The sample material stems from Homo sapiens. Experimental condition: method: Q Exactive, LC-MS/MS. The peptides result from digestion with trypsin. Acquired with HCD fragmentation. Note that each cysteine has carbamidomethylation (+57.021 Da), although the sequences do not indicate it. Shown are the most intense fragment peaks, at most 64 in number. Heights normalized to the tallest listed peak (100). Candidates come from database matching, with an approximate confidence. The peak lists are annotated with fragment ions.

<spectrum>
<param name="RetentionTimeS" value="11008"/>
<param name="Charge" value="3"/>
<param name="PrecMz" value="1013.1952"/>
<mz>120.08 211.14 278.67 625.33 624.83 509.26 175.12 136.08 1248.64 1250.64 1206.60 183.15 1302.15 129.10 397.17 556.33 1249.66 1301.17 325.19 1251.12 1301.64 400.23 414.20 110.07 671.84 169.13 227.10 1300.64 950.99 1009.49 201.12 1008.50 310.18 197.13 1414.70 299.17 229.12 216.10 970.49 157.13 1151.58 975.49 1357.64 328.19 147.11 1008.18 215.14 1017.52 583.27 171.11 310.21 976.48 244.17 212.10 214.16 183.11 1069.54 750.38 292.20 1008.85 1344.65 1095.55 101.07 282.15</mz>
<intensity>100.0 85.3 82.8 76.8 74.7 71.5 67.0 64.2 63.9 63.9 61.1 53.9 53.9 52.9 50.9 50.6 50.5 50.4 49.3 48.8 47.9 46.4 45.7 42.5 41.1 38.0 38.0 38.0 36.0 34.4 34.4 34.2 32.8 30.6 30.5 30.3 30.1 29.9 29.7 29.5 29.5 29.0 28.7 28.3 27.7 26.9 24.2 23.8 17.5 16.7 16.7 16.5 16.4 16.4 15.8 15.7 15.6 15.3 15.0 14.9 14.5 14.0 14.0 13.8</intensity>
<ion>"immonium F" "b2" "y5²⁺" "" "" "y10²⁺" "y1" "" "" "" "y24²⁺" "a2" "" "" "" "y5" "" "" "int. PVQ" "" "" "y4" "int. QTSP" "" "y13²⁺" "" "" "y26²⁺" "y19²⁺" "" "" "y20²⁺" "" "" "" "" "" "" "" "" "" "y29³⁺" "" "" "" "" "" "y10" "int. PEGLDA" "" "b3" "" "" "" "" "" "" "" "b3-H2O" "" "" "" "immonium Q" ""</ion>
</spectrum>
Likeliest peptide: LPVQTSPEGLDAAFIGVPLDTGTSN[Deamidated]RPGAR (90%)
PTMs: deamidation on N25; Share of listed intensity explained: 40%